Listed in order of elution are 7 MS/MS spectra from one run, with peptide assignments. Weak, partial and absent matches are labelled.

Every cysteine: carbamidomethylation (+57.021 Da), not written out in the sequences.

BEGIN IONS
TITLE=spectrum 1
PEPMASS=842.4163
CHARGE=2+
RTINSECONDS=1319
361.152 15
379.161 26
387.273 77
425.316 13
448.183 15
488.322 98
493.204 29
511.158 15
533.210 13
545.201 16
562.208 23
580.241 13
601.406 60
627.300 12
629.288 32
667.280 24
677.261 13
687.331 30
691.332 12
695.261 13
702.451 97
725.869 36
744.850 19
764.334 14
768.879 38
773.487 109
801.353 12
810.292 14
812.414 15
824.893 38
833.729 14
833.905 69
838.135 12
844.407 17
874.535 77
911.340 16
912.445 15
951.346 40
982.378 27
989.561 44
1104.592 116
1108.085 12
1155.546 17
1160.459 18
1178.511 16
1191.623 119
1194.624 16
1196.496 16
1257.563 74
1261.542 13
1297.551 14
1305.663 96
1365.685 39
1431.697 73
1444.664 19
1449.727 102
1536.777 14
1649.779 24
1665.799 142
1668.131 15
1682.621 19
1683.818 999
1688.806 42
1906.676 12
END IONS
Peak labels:
mz,ion
361.152,b(4)-H2O
379.161,b(4)
493.204,b(5)
580.241,b(6)
768.879,y(16)++
833.905,p-NH3++
1104.592,y(11)
1191.623,y(12)
1305.663,y(13)
1431.697,y(15)-H2O
1449.727,y(15)
1536.777,y(16)
1683.818,p
Peptide: FSGSNSGNTATLTISRA
P(correct): 70%

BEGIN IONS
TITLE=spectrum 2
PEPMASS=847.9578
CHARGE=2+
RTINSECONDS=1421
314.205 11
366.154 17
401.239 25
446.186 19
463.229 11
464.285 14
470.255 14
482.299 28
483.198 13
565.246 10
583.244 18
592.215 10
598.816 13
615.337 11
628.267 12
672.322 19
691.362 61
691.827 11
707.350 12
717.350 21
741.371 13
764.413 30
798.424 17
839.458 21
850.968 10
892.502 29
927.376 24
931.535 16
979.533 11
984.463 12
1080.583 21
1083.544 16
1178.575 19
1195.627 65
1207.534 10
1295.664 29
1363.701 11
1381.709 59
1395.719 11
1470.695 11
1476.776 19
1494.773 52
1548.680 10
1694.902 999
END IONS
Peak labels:
mz,ion
314.205,b(3)
401.239,b(4)
482.299,b(5)-H2O
615.337,b(6)
691.362,y(12)++
764.413,y(6)
798.424,y(14)++
839.458,p-NH3++
892.502,y(7)
931.535,b(9)
979.533,y(8)
1080.583,y(9)
1178.575,y(10)-NH3
1195.627,y(10)
1363.701,y(12)-H2O
1381.709,y(12)
1476.776,y(13)-H2O
1494.773,y(13)
1694.902,p
Peptide: VTISVDTSKNQFS[Formyl]LK
P(correct): 65%
Also possible: VTISVDTSK[Formyl]NQFSLK - 15%
The fragments leave the site open.

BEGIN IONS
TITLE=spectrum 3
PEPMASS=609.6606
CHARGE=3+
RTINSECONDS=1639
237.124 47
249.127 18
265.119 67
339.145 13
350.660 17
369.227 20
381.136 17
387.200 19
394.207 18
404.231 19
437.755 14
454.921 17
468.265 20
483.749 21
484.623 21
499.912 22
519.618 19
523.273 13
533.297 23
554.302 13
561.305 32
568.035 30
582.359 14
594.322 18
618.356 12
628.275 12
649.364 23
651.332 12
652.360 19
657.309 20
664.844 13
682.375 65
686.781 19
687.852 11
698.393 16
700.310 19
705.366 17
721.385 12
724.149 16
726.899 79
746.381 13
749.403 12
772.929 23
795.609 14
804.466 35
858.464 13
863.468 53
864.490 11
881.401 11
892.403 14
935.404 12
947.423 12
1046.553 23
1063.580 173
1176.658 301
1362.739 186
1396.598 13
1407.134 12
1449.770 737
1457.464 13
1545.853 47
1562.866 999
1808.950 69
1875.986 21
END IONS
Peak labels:
mz,ion
237.124,a(2)
265.119,b(2)
369.227,y(3)
404.231,y(7)++
468.265,y(8)++
554.302,y(5)
746.381,b(6)-H2O
772.929,y(13)-H2O++
863.468,y(14)++
1046.553,y(9)-NH3
1063.580,y(9)
1176.658,y(10)
1362.739,y(11)
1449.770,y(12)
1545.853,y(13)-NH3
1562.866,y(13)
Peptide: TYLSWLQQRPGQPPR
P(correct): 99%

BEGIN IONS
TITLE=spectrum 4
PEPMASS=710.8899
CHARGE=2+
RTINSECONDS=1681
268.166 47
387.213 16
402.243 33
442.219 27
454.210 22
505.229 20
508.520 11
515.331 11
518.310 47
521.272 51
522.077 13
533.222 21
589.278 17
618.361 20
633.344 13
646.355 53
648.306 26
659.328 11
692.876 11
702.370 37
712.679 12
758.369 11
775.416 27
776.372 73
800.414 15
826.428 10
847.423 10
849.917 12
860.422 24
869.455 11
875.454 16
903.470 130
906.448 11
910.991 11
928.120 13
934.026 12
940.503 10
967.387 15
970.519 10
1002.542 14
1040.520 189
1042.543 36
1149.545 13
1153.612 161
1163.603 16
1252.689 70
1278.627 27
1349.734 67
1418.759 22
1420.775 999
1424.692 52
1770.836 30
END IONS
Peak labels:
mz,ion
268.166,b(3)
402.243,y(4)
515.331,y(5)
518.310,b(5)
646.355,b(6)
702.370,p-NH3++
758.369,b(7)-NH3
775.416,b(7)
903.470,y(8)
906.448,b(8)
1040.520,y(9)
1153.612,y(10)
1252.689,y(11)
1349.734,y(12)
1420.775,p
Peptide: APVIHQEMIGGLR
P(correct): 99%

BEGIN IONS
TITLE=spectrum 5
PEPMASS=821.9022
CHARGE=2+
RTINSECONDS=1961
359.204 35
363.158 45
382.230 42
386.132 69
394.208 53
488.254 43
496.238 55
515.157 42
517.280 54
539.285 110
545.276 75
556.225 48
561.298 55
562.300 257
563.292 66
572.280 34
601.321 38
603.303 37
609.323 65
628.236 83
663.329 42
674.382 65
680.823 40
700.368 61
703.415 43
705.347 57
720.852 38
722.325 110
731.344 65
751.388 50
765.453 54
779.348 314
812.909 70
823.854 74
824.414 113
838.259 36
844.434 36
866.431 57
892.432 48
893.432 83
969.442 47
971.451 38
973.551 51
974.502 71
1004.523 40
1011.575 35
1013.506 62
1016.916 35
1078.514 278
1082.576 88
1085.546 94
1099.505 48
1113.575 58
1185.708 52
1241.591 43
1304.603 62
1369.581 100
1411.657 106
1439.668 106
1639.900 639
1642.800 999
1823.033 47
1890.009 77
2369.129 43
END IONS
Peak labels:
mz,ion
556.225,b(6)
561.298,y(5)
601.321,y(11)++
674.382,y(6)
812.909,p-H2O++
969.442,b(9)
974.502,y(8)
1411.657,b(13)
1642.800,p
Peptide: CLAN[Ammonia-loss]GGIHYITLDGR
P(correct): 40%

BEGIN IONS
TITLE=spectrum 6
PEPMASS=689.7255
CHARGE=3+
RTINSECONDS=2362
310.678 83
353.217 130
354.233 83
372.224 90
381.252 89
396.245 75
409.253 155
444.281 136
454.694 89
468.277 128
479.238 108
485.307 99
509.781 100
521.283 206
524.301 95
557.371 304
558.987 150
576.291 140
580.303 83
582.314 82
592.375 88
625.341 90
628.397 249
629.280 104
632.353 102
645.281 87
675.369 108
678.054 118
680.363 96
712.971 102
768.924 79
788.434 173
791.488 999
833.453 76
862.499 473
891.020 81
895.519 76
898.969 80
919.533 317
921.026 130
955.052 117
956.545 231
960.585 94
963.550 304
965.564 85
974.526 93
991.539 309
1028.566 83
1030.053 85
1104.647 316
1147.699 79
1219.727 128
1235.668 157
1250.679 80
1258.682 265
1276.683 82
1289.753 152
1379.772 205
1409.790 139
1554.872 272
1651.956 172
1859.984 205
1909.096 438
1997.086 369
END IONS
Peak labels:
mz,ion
381.252,int. ALT[Dehydrated]L
444.281,y(4)
557.371,y(5)
628.397,y(6)
768.924,y(16)-H2O++
862.499,y(8)
891.020,y(18)++
919.533,y(19)++
955.052,y(20)++
963.550,y(9)
991.539,b(12)
1258.682,b(15)-H2O
1276.683,b(15)
1289.753,y(13)
1409.790,y(14)-NH3
1554.872,y(16)
1909.096,y(20)
Peptide: ASAGLLGAHAAAITAYALT[Dehydrated]LTK
P(correct): 45%
Also possible: ASAGLLGAHAAAITAYALTLT[Dehydrated]K - 45%
The fragments leave the site open.

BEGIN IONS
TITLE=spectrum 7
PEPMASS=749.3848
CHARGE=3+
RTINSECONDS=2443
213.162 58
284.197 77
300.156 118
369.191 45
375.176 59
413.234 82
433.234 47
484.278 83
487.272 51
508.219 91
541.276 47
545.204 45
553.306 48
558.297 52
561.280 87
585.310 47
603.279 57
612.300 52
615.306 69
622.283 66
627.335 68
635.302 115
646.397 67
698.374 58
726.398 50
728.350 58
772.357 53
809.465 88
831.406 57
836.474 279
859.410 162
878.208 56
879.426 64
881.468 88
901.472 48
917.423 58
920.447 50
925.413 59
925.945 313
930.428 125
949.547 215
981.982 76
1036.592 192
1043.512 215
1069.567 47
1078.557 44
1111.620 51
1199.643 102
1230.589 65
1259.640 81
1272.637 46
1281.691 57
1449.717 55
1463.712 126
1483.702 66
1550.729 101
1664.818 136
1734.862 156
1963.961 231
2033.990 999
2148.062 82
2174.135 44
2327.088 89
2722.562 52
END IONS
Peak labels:
mz,ion
213.162,b(2)
284.197,b(3)
300.156,int. ALD
508.219,int. SAYW
615.306,y(10)++
635.302,y(5)
772.357,y(6)
859.410,y(15)-NH3++
930.428,y(8)
981.982,y(17)++
1043.512,y(9)
1463.712,y(12)
1550.729,y(13)
1734.862,y(15)
2033.990,y(18)
Peptide: VIALDALSAYWIASHTTEER
P(correct): 99%

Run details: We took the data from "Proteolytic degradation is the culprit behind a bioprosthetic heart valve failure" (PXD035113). The sample comes from Homo sapiens. Protease: trypsin. The mass spectrometer used for acquisition was maXis.